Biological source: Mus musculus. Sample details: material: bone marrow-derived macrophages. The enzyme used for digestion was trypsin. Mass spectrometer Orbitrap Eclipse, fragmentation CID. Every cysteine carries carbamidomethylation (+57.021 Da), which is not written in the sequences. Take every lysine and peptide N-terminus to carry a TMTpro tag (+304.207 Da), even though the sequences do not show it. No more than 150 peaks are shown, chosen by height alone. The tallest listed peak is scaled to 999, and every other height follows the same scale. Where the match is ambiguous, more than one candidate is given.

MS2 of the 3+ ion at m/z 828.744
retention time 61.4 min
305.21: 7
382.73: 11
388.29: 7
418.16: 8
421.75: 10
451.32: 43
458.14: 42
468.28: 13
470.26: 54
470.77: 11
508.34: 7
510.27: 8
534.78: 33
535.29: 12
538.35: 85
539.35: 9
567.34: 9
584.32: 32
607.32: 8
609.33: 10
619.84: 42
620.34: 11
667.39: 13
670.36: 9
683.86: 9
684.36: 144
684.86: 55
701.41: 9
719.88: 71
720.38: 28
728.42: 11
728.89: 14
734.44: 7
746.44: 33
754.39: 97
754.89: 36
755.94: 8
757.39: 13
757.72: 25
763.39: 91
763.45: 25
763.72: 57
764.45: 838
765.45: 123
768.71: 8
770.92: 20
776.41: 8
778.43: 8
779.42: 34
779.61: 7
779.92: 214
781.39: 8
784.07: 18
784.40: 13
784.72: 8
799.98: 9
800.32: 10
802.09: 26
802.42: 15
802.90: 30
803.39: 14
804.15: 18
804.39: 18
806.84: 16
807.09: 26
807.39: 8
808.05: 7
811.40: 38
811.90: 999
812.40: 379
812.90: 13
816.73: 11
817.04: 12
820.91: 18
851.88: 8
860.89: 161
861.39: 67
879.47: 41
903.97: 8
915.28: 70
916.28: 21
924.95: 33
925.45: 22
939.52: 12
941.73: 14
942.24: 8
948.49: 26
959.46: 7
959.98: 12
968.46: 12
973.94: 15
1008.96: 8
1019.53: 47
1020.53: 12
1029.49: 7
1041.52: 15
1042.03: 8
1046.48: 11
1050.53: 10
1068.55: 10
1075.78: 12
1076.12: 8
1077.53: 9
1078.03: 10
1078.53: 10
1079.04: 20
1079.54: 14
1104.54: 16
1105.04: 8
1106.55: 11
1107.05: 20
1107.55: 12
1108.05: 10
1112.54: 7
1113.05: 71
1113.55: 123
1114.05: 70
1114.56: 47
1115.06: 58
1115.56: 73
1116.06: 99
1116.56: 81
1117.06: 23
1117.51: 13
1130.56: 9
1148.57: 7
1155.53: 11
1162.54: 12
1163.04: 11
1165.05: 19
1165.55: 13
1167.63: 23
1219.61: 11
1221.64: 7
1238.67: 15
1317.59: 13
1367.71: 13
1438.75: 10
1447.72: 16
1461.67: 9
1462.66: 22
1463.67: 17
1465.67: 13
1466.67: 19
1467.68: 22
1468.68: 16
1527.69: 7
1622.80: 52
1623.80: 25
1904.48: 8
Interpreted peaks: 451.32 y1 +K, 538.35 y2 +S, 667.39 y3 +E, 764.45 y4 +P, 382.73 y4 2+, 879.47 y5 +D, 1046.48 y6 +S(+79.97), 1117.51 y7 +A, 1317.59 y9 +AE, 468.28 b1 +Y, 567.34 b2 +V, 939.52 b5 +TRD, 470.26 b5 2+, 534.78 b6 2+ +E, 1167.63 b7 +V, 584.32 b7 2+, 1238.67 b8 +A, 619.84 b8 2+, 1367.71 b9 +E, 684.36 b9 2+, 1438.75 b10 +A, 719.88 b10 2+, 860.89 b12 2+ +S(+79.97)D, 973.94 b14 2+ +PE, 746.44 y4-H2O, 948.49 y6-H3PO4, 1019.53 y7-H3PO4, 510.27 y7-H3PO4 2+, 1148.57 y8-H3PO4, 1219.61 y9-H3PO4, 1447.72 y11-H3PO4, 1527.69 y11-H2O, 959.98 y15-H3PO4 2+, 1221.64 b8-NH3, 754.39 b11-H3PO4 2+, 1622.80 b12-H3PO4, 811.90 b12-H3PO4 2+, 851.88 b12-H2O 2+, 924.95 b14-H3PO4 2+, 968.46 b15-H3PO4 2+, 305.21 whole tag, 470.77 b5 2+ isotope, 535.29 b6 2+ isotope, 539.35 y2 isotope, 620.34 b8 2+ isotope, 684.86 b9 2+ isotope, 720.38 b10 2+ isotope, 754.89 b11-H3PO4 2+ isotope, 765.45 y4 isotope, 812.40 b12-H3PO4 2+ isotope, 812.90 b12-H3PO4 2+ 2nd isotope, 861.39 b12 2+ isotope, 925.45 b14-H3PO4 2+ isotope, 1020.53 y7-H3PO4 isotope, 1623.80 b12-H3PO4 isotope
Assignment: YVTRDEVAEAS(+79.97)DPESK
Certainty: almost certain
Runners-up: none close
Molecular formula: C91[13C]14H169N22[15N]4O40P; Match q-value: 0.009; Order taken from the database: T3-D5